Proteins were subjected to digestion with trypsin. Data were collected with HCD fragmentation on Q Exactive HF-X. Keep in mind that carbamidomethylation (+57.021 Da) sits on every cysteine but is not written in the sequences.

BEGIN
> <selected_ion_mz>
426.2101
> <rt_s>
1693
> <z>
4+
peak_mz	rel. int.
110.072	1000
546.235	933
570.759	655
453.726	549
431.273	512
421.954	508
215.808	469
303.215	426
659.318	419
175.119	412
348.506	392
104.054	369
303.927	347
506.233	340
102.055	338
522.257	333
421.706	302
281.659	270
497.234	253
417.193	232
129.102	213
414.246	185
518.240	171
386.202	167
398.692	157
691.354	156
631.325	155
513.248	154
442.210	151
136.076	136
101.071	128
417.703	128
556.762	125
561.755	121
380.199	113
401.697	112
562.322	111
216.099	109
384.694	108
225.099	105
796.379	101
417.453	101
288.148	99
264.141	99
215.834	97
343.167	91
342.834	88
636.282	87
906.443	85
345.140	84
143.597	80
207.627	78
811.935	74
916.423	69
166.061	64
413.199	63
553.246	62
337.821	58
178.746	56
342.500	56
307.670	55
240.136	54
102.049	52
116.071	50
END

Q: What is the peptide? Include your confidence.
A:
1. RMEELHSQEMQKR [99%]

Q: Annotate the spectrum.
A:
  110.072 Imm-H
  546.235 b4+
  570.759 b9++
  453.726 y7++
  431.273 y3+
  421.954 prec-NH3++++
  303.215 y2+
  659.318 b5+
  175.119 y1+
  348.506 y8+++
  104.054 Imm-M
  506.233 b8++
  102.055 Imm-E
  522.257 y8++
  421.706 prec-H2O++++
  281.659 y4++
  497.234 b8-H2O++
  417.193 b3+
  414.246 y3-NH3+
  518.240 a4+
  386.202 y9+++
  398.692 b6++
  691.354 y5+
  631.325 a5+
  513.248 y8-H2O++
  442.210 b7++
  101.071 Imm-Q
  561.755 b9-H2O++
  401.697 y6-NH3++
  562.322 y4+
  216.099 SQ internal
  225.099 HS internal
  796.379 b6+
  288.148 b2+
  636.282 b10++
  906.443 y7+
  345.140 SQE internal
  143.597 y2-NH3++
  207.627 y3-NH3++

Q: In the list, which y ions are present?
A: y1, y2, y3, y4, y5, y7, y8 and y9.

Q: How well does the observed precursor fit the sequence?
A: The calculated m/z equals 426.2094; accordingly, the error equals +1.5 ppm.

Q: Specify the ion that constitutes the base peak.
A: The ion observed at m/z 110.072 is Imm-H. It represents the immonium ion of histidine.